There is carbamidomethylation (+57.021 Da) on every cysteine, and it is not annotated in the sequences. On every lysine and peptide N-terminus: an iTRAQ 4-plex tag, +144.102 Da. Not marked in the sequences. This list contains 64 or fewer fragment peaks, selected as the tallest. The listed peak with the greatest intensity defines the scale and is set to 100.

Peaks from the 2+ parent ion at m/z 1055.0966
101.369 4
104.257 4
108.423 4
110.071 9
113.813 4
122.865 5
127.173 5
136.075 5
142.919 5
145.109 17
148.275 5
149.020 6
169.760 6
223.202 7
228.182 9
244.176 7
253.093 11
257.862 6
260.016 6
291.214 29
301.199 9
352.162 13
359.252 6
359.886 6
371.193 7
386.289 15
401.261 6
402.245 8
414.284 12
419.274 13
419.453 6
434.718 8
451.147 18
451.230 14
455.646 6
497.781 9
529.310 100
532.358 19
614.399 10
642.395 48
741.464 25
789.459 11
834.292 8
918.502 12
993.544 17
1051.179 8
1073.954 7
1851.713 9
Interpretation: VGIDLVHDVVEQELQK
Confidence: almost certain, 99%
PTMs: only the fixed ones; Molecular formula: C88[13C]6H157N23[15N]2O29; Monoisotopic mass: 2108.1721 Da; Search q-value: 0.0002; Source protein: Tektin-1 (Tekt1, Q9DAJ2); Location: 123-138; Measured neutral mass: 2108.179 Da; Order not shown by the fragments: H7-D8, Q12-E13
Explained peaks: 110.071 Imm-H; 145.109 tag ion; 244.176 b1; 253.093 internal HD; 291.214 y1; 301.199 b2; 352.162 internal VHD; 371.193 internal QEL; 386.289 a3; 401.261 y2-H2O; 402.245 y2-NH3; 414.284 b3; 419.274 y2; 451.230 internal VHDV; 529.310 b4; 532.358 y3; 614.399 a5; 642.395 b5; 741.464 b6; 789.459 y5; 918.502 y6; 993.544 b8

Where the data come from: The sample material stems from Mus musculus. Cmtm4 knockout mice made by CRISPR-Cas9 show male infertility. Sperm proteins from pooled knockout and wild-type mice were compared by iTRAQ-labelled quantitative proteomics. Recorded for this sample: material: sperm; itraq mix: Cmtm4 knockout and wild type. Digested with trypsin. Acquired on Q Exactive.